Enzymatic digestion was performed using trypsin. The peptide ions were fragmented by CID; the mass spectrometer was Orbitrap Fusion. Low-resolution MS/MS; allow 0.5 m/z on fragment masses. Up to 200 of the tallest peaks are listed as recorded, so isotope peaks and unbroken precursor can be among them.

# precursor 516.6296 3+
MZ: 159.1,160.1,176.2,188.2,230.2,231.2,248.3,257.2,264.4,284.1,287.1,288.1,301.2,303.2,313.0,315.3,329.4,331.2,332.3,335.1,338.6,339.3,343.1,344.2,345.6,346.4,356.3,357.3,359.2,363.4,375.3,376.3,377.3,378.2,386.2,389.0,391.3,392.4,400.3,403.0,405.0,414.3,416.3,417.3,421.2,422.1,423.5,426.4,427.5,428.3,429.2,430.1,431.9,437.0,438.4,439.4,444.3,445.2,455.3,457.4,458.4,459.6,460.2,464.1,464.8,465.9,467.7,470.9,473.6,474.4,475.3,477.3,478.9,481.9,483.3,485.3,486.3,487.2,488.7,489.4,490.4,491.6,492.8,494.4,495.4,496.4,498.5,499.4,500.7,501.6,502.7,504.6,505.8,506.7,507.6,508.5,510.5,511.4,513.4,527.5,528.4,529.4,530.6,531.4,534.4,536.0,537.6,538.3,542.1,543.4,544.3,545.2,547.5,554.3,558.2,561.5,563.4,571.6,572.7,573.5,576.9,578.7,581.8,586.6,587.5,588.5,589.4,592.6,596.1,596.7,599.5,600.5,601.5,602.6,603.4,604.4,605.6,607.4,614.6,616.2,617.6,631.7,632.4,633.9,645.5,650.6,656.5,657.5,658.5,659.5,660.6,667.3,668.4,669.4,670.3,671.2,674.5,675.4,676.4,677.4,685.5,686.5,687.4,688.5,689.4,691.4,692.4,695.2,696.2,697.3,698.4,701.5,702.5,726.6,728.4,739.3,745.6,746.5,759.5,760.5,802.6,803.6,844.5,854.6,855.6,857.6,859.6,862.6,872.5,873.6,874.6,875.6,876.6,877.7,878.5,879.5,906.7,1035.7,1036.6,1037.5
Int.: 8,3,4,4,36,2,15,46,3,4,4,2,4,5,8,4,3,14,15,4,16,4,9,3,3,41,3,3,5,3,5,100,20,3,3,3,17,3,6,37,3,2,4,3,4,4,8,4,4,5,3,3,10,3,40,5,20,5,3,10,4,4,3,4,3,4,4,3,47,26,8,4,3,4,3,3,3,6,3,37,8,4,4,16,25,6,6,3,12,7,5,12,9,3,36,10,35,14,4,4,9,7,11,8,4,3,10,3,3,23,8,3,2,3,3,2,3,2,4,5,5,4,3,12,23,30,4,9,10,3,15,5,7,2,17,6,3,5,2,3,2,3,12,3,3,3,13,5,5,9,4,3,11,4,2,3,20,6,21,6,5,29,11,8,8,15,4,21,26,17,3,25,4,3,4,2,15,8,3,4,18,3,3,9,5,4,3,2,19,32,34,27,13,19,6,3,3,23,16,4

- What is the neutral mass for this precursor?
  In daltons, 1546.867, from (m/z − 1.00728) × 3.

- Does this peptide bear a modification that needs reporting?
  Yes (a TMT 6/10/11-plex tag on the N-terminus and a TMT 6/10/11-plex tag on K9).

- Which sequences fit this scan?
  (+229.16)-NLAASWYHK(+229.16)
Posterior probability: 98%
Other contenders: none found

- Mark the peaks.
  376.3 (y1 +K(+229.16)) | 513.4 (y2 +H) | 257.2 (y2(2+)) | 676.4 (y3 +Y) | 862.6 (y4 +W) | 431.9 (y4(2+)) | 457.4 (b2 +(+229.16)-NL) | 528.4 (b3 +A) | 599.5 (b4 +A) | 686.5 (b5 +S) | 872.5 (b6 +W) | 1035.7 (b7 +Y) | 495.4 (y2-H2O) | 377.3 (y1 iso1) | 600.5 (b4 iso1) | 677.4 (y3 iso1) | 687.4 (b5 iso1) | 1036.6 (b7 iso1)

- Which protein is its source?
  Intermembrane lipid transfer protein VPS13C (VPS13C, Q709C8), residues 1330 to 1338.

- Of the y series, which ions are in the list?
  y1, y2, y3 and y4.

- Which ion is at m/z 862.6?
  At m/z 862.6 the ion is y4, which denotes the last 4 residues (WYHK), charge 1+.

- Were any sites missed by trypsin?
  The peptide contains none.